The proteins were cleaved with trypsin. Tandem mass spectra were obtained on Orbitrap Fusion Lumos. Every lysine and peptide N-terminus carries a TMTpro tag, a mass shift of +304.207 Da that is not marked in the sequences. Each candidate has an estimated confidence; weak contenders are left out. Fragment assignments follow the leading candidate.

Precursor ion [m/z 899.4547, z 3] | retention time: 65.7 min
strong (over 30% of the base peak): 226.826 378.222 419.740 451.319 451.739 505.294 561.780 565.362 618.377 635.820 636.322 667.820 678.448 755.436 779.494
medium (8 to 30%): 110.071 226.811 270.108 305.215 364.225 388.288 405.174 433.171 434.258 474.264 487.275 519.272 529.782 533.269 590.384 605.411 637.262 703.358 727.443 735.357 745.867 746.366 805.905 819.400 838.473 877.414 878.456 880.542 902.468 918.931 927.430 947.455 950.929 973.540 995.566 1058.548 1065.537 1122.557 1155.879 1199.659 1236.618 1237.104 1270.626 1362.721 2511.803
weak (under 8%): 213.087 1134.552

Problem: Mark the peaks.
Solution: 451.319 y1 +K, 565.362 y2 +N, 678.448 y3 +I, 779.494 y4 +T, 880.542 y5 +T, 995.566 y6 +D, 1199.659 y8 +GF, 1362.721 y9 +Y, 434.258 b1 +E, 505.294 b2 +A, 618.377 b3 +I, 755.436 b4 +H, 378.222 b4++, 902.468 b5 +M(+15.99), 451.739 b5++, 1065.537 b6 +Y, 533.269 b6++, 1122.557 b7 +G, 561.780 b7++, 667.820 b9++ +PD, 838.473 b5-CH4SO, 590.384 a3, 727.443 a4, 213.087 PD internal, 270.108 GPD internal, 433.171 YGPD internal, 110.071 imm(H), 305.215 whole tag

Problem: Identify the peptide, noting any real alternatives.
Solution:
* EAIHM(+15.99)YGPDYGFDTTINK | firm

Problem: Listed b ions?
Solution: b1, b2, b3, b4, b5, b6, b7 and b9.

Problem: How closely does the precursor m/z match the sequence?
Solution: That is an error of -1.0 ppm, since the calculated m/z is 899.4556.